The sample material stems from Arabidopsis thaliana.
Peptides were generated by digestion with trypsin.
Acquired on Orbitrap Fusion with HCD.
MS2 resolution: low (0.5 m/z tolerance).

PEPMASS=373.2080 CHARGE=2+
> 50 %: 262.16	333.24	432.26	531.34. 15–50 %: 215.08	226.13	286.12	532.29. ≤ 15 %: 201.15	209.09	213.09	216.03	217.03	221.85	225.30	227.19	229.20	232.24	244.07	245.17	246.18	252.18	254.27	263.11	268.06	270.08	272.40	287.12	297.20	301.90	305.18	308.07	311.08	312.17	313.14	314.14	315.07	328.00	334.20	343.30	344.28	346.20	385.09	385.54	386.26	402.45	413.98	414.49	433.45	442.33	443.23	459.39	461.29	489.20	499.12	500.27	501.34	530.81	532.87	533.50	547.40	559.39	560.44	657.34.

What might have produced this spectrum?
1) DVVVADK (0.90)

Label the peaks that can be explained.
y3 (333.24), y2 (262.16), y5 (531.34), y4 (432.26), b2 (215.08), y5 M+1 (532.29), a3 (286.12), y2-H2O (244.07), y4 M+1 (433.45), b3 (314.14)

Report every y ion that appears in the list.
y2, y3, y4 and y5.

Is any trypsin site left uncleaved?
None were missed.

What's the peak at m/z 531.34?
Peak at m/z 531.34, assigned y5: the last 5 residues (VVADK), charge 1+.